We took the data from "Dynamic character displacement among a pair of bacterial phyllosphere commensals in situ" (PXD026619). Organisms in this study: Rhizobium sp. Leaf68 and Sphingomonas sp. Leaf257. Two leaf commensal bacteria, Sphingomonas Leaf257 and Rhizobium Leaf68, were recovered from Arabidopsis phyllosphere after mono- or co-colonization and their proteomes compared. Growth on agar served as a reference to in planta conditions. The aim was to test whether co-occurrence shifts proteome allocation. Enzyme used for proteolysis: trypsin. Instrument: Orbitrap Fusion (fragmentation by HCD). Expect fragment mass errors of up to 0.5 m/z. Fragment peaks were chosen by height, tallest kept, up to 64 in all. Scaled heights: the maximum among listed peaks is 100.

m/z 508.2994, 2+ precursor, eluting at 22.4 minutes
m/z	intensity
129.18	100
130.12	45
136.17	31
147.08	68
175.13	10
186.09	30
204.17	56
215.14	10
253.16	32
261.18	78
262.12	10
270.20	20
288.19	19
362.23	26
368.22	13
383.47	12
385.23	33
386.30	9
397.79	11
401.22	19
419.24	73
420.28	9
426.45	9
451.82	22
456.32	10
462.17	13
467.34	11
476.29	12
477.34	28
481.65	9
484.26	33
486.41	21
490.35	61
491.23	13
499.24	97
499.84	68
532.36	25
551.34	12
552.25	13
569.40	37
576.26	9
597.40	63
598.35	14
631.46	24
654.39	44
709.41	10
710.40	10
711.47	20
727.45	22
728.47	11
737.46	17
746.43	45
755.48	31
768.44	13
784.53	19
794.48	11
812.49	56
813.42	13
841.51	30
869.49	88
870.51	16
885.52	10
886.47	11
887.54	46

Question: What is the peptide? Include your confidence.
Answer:
1. IRDVIGTGGK | firm

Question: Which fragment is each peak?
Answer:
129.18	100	y(1)-H2O
130.12	45	?
136.17	31	?
147.08	68	y(1)
175.13	10	?
186.09	30	y(2)-H2O
204.17	56	y(2)
215.14	10	?
253.16	32	b(2)-NH3
261.18	78	y(3)
262.12	10	?
270.20	20	b(2)
288.19	19	?
362.23	26	y(4)
368.22	13	b(3)-NH3
383.47	12	?
385.23	33	b(3)
386.30	9	b(3) isotope
397.79	11	?
401.22	19	y(5)-H2O
419.24	73	y(5)
420.28	9	y(5) isotope
426.45	9	?
451.82	22	y(9)^2
456.32	10	a(4)
462.17	13	?
467.34	11	b(4)-NH3
476.29	12	?
477.34	28	?
481.65	9	?
484.26	33	b(4)
486.41	21	?
490.35	61	?
491.23	13	?
499.24	97	precursor-H2O^2
499.84	68	?
532.36	25	y(6)
551.34	12	?
552.25	13	?
569.40	37	?
576.26	9	?
597.40	63	b(5)
598.35	14	b(5) isotope
631.46	24	y(7)
654.39	44	b(6)
709.41	10	?
710.40	10	?
711.47	20	?
727.45	22	a(7)
728.47	11	?
737.46	17	b(7)-H2O
746.43	45	y(8)
755.48	31	b(7)
768.44	13	?
784.53	19	a(8)
794.48	11	b(8)-H2O
812.49	56	b(8)
813.42	13	b(8) isotope
841.51	30	a(9)
869.49	88	b(9)
870.51	16	b(9) isotope
885.52	10	y(9)-NH3
886.47	11	?
887.54	46	?

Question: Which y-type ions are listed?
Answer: y1, y2, y3, y4, y5, y6, y7, y8 and y9.

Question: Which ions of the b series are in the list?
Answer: b2, b3, b4, b5, b6, b7, b8 and b9.

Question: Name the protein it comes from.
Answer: Polyribonucleotide nucleotidyltransferase (pnp, A0A147J6L8, Sphingomonas sanguinis), residues 564 to 573; it is shared, with other genes numbering 1.

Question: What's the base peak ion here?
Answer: Ion y(1)-H2O is the peak at m/z 129.18: the last residue (K), charge 1+ after loss of water.